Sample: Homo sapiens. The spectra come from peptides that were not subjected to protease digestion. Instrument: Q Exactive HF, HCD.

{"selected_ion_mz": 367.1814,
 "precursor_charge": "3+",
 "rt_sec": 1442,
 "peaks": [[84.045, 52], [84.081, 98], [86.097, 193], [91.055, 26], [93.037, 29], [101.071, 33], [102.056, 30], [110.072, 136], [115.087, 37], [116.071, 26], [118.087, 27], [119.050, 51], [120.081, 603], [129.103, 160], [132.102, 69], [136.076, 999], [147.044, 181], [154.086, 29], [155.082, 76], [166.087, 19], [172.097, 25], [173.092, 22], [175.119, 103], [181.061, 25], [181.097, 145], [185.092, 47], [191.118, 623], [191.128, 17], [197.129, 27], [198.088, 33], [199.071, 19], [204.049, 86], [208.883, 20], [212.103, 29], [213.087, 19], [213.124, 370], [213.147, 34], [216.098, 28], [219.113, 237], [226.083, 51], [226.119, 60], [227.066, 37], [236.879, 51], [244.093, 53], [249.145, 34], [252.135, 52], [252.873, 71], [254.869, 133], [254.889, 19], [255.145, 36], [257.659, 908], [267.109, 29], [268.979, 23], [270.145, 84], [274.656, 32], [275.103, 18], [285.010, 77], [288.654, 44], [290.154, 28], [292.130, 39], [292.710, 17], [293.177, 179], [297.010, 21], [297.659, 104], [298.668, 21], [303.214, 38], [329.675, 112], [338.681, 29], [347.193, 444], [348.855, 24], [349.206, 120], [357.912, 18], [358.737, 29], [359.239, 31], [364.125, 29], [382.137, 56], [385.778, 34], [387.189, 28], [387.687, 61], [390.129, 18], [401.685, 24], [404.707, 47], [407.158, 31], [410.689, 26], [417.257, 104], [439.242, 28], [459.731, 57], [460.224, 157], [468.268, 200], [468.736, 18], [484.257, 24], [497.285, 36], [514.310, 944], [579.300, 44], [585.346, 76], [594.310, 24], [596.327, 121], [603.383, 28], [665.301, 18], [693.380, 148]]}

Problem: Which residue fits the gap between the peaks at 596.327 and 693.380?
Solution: Observed difference: 97.053. Matching residue: proline (P). Residue mass: 97.053.

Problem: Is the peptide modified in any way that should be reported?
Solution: No, none.

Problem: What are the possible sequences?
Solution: YQDPQGRHV
Conf.: high

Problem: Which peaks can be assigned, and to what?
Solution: {"imm Q-NH3": 84.05, "imm Q": 101.07, "imm H": 110.07, "y1": 118.09, "imm Y": 136.08, "y2": 255.15, "b2-NH3": 275.10, "y5-NH3++": 290.15, "b2": 292.13, "y5++": 298.67, "y6-NH3++": 338.68, "y6++": 347.19, "b3-NH3": 390.13, "y7++": 404.71, "b3": 407.16, "internal-PQGR": 439.24, "y8-H2O++": 459.73, "y8-NH3++": 460.22, "y4": 468.27, "y8++": 468.74, "y5-NH3": 579.30, "y5": 596.33, "y6": 693.38}